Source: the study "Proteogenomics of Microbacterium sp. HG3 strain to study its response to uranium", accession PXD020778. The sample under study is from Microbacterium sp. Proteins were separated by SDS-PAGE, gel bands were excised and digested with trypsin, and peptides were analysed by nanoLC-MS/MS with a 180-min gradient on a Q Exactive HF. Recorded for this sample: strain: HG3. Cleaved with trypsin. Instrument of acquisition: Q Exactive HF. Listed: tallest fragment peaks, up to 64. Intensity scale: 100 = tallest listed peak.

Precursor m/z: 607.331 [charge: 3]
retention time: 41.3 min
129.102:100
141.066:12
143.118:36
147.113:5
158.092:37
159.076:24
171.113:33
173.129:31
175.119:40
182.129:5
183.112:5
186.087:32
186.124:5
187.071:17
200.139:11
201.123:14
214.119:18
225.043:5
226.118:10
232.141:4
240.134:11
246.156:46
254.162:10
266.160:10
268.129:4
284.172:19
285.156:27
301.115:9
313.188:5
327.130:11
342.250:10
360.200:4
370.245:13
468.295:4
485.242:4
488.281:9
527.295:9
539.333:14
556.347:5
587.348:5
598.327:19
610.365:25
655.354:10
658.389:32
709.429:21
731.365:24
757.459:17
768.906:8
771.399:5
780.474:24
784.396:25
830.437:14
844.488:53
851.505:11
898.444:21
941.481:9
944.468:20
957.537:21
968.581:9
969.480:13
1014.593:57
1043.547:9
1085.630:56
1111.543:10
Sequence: RAGELAGENAAAVAAALHK
Confidence: almost certain, 99%
Modified residues: none; Formula: C77H130N26O25; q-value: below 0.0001; Neutral mass: 1818.971 Da; Stretches of unproven order: R1-L5, A16-L17
Peak identities: 129.102 y_1-H2O, 147.113 y_1, 214.119 int AAA, 266.160 y_2-H2O, 284.172 y_2, 301.115 int GEN, 313.188 int AAAV, 468.295 y_4, 485.242 b_10²⁺, 527.295 b_5, 539.333 y_5, 598.327 b_6, 610.365 y_6, 655.354 b_7, 709.429 y_7, 768.906 b_17²⁺, 780.474 y_8, 784.396 b_8, 851.505 y_9, 898.444 b_9, 941.481 a_10, 969.480 b_10, 1111.543 b_12